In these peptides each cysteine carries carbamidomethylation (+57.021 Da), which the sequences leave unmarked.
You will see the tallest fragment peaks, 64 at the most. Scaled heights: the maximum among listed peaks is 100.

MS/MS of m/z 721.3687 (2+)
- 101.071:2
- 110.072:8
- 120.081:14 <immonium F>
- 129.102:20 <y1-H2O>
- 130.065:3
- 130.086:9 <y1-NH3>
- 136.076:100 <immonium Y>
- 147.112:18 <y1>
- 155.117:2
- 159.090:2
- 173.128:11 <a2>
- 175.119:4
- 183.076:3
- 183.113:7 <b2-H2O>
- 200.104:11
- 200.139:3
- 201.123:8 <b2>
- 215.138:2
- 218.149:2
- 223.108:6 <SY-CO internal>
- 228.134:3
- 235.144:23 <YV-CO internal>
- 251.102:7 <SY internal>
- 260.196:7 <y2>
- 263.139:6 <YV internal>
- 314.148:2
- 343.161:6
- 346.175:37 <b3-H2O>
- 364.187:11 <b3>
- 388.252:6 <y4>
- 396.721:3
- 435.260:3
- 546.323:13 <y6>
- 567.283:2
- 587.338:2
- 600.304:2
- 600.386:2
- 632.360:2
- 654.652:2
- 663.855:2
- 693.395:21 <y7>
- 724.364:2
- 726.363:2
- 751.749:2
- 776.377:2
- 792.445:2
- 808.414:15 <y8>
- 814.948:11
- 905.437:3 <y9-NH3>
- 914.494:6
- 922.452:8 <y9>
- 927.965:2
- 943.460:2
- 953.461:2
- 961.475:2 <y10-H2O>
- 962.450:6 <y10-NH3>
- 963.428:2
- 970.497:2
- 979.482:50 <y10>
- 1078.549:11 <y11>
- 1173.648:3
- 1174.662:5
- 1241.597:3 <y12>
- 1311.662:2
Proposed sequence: LSYVGNN[Deamidated]FGTGALK, 0.98
Mods: deamidation on N7 | Molecular formula: C65H100N16O21 | Precursor error: -1.4 ppm | Cleavages seen: 10 of 13 | From protein: DNA-directed RNA polymerase I subunit RPA49 (POLR1E, Q9GZS1) | Position in protein: 67-80 | Order not fixed by the main ion series: L1-S2, G9-T10, G11-A12

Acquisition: The sample under study is from Homo sapiens. The sample: method: label-free. Protein cleavage by trypsin. Fragmentation by HCD.